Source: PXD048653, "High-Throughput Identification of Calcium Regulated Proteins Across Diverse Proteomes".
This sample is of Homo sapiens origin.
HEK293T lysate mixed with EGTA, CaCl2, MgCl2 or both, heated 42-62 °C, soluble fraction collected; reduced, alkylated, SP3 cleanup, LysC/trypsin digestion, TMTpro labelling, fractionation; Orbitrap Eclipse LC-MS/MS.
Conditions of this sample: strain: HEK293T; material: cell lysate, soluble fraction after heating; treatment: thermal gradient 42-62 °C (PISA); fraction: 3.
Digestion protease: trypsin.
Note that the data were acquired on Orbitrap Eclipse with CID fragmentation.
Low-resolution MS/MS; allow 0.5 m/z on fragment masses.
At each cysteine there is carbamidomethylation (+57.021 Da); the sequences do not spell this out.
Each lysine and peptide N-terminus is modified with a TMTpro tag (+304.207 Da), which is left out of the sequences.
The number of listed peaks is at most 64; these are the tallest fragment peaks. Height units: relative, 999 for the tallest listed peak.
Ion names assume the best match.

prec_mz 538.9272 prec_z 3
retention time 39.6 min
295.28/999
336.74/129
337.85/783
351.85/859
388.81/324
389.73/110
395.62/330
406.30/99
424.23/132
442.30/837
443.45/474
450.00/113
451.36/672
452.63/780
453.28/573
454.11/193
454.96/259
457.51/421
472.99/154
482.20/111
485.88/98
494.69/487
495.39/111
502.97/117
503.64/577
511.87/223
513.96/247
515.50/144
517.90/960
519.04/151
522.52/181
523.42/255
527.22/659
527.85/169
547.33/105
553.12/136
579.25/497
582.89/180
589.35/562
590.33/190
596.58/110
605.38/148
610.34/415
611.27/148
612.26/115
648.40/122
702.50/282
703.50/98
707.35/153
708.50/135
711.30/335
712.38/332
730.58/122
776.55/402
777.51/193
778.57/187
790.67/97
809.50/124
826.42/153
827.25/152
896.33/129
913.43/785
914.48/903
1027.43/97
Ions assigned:
y3 +ACR: 406.30
y4 +M[+15.9949]: 553.12
y5 +G: 610.34
y6 +T: 711.30
y7 +D: 826.42
y8 +S: 913.43
y8^2: 457.51
y9^2 +L: 513.96
b1 +H: 442.30
b2 +F: 589.35
b2^2: 295.28
b3 +L: 702.50
b3^2: 351.85
b5^2 +SD: 452.63
b6^2 +T: 503.64
b8^2 +GM[+15.9949]: 605.38
y8-17: 896.33
b8-18^2: 596.58
b2 isotope: 590.33
y5 isotope: 611.27
b3 isotope: 703.50
Interpretation: HFLSDTGM[+15.9949]ACR, high
Elemental formula: C61[13C]7H108N18[15N]2O21S2; Calculated monoisotopic mass: 1613.7615 Da; Error: -1.1 ppm; Matched intensity: 41%; Protein: 5'-nucleotidase domain-containing protein 1 (NT5DC1, Q5TFE4); Residues: 110-120; Organism: Homo sapiens; Order not shown by the fragments: A9-R11